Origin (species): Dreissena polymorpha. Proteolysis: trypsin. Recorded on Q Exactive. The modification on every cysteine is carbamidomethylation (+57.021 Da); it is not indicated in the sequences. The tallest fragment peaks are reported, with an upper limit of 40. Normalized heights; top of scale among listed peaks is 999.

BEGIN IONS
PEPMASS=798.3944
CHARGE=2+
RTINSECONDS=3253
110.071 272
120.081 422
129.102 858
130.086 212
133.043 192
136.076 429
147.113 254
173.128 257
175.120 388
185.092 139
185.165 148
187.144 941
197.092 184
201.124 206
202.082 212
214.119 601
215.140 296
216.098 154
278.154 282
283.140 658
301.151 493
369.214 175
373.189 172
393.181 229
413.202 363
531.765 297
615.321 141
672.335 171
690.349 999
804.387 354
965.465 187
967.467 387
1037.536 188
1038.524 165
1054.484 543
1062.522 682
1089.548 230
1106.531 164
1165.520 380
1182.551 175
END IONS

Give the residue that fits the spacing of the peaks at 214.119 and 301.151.
Gap of 87.032 observed, consistent with residue mass 87.032 for serine (S).

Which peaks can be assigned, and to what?
690.349 → y6
129.102 → y1-H2O
283.140 → b3-H2O
214.119 → b2
1054.484 → y9
301.151 → b3
136.076 → Y immonium
967.467 → y8
1165.520 → y10-NH3
413.202 → PSLD internal
804.387 → y7
278.154 → y2
173.128 → SL-CO internal
147.113 → y1
393.181 → y3
130.086 → y1-NH3
202.082 → NS internal
201.124 → SL internal
197.092 → b2-NH3
1182.551 → y10
672.335 → y6-H2O
216.098 → QS internal
185.092 → PS internal

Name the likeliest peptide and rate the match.
VNSLQSYNPSLDMK, confident